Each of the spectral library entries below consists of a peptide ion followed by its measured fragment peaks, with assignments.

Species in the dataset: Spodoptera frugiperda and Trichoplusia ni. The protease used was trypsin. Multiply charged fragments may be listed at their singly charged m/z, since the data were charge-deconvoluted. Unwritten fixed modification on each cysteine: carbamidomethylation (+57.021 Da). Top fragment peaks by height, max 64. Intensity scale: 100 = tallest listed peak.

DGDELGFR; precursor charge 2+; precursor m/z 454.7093
110.072,25%
112.087,6% imm R-17
115.087,6%
116.071,6%
120.081,46% imm F
127.050,22%
127.087,5%
129.102,22%
130.087,15%
136.076,14%
145.061,33% a2
147.113,19%
155.045,4% b2-18
157.134,7%
158.092,21% y1-17
169.097,5%
171.113,33% internal LG
173.056,52% b2
175.119,69% y1
177.102,11% internal GF-28
183.055,9%
185.165,14%
197.129,8%
198.087,14%
199.108,9%
200.139,9%
205.097,7% internal GF
209.104,7%
213.160,13%
216.098,9%
217.082,10% internal DE-28
228.134,8%
237.135,8%
240.134,11%
242.150,7%
245.077,16% internal DE
260.197,7%
267.118,5%
270.072,10% b3-18
288.082,34% b3
301.081,5%
305.161,9% y2-17
311.208,5%
322.187,11% y2
339.203,15%
341.219,5%
344.171,9%
356.177,6%
362.182,13% y3-17
379.209,100% y3
423.236,5%
452.287,12%
475.267,6% y4-17
486.251,9%
492.293,66% y4
599.334,6%
603.325,18% y5-18
611.296,6%
621.336,37% y5
711.476,29%
726.320,5%
736.361,22% y6
803.365,6%
808.530,9%
Conf.: 99%

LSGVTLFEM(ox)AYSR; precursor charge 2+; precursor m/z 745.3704
110.072,11%
115.087,6%
120.081,27% imm F
129.102,47%
130.086,8%
136.076,16% imm Y
143.082,8%
145.097,40%
147.113,13%
157.097,7%
157.134,8%
169.097,7%
173.092,50%
173.128,22% a2
175.119,25% y1
183.055,6%
183.113,15% b2-18
185.128,10%
185.165,7%
187.144,22%
197.129,9%
199.108,10%
199.181,11%
201.123,30% b2
215.139,23%
216.134,11%
217.134,8%
226.119,13% internal SGV-18
227.175,13%
233.165,8%
240.134,72% b3-18
244.129,51% internal SGV
245.130,9% internal SGV M+1
256.165,13%
258.145,41% b3
262.151,11% y2
294.148,7%
297.155,7%
311.207,8%
315.166,26%
327.166,18%
329.218,34% a4
341.182,10%
345.178,10% internal SGVT
357.212,7% b4
425.215,7% y3
440.251,14% b5-18
458.259,6% b5
486.292,12%
496.253,10% y4
579.288,19% y5-64
643.284,13% y5
708.330,28% y6-64
772.328,22% y6
855.399,74% y7-64
919.396,48% y7
968.484,39% y8-64
970.517,6%
1032.482,17% y8
1069.532,100% y9-64
1121.633,7%
1133.530,36% y9
1225.621,23% y11-64
1312.658,9% y12-64
Conf.: 99%

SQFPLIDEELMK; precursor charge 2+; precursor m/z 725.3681
110.072,1%
120.081,12% imm F
129.102,4% y1-18
130.086,3% y1-17
136.076,2%
147.113,6% y1
164.034,3%
171.077,1%
181.061,19%
183.114,1%
183.149,13% internal PL-28
188.103,4% a2
198.087,3% b2-18
199.071,11% b2-17
199.181,2%
200.139,6%
211.144,15% internal PL
216.098,100% b2
217.134,4% internal FP-28
228.135,2%
245.077,2% internal DE
245.129,4% internal FP
251.150,1%
259.091,1% internal EE
278.154,6% y2
296.233,1%
318.145,2%
324.228,5% internal PLI
346.139,2% b3-17
358.162,1% internal IDE
358.213,3% internal FPL
363.166,8% b3
372.177,2% internal EEL
374.119,7% internal DEE
391.239,5% y3
439.256,9% internal PLID
455.213,1%
459.211,1%
469.192,1%
487.203,9% internal IDEE
520.281,6% y4
550.289,1%
555.264,2%
568.297,4% internal PLIDE
572.294,1%
584.256,2%
600.291,2%
618.243,2%
631.311,1% y5-18
649.323,7% y5
669.348,2%
679.328,2%
697.341,11% internal PLIDEE
764.348,11% y6
782.429,3%
810.425,8%
844.406,2%
865.468,1%
877.433,14% y7
941.466,2%
957.493,1%
990.518,9% y8
1087.570,36% y9
1234.639,7% y10
Conf.: 99%

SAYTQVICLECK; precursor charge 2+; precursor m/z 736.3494
110.072,29%
120.081,20%
129.102,15% y1-18
130.087,7% y1-17
131.082,15% a2
133.043,7% imm C(cam)
136.076,100% imm Y
141.102,5%
147.113,13% y1
159.077,11% b2
169.097,7%
172.087,6%
173.129,4%
175.119,10%
183.056,57%
185.092,4%
192.101,4%
200.139,5% internal QV-28
201.124,4%
204.135,5%
209.140,7%
213.087,11%
228.134,5% internal QV
230.114,14% internal TQ
237.125,5% internal YT-28
237.134,5%
246.127,6% internal IC-28
247.108,6% internal YT-18
254.128,6%
265.118,12% internal YT
267.113,5%
274.122,13% internal IC
277.119,5%
301.187,16%
307.144,36% y2
316.151,4%
322.139,9% b3
328.115,6%
329.184,6% internal TQV
373.192,5% internal VIC
375.167,5%
403.164,10% internal CLE
405.177,7% b4-18
418.176,13% y3-18
423.187,5% b4
432.173,5%
436.186,8% y3
489.209,5%
517.203,5%
549.271,12% y4
579.237,4%
687.348,5%
709.301,26% y5
817.385,9%
822.385,27% y6
846.359,12%
916.452,7%
921.453,19% y7
938.455,4%
1031.487,4%
1032.488,10% y8-17
1150.560,8% y9
1230.651,5%
1327.702,19%
Conf.: 99%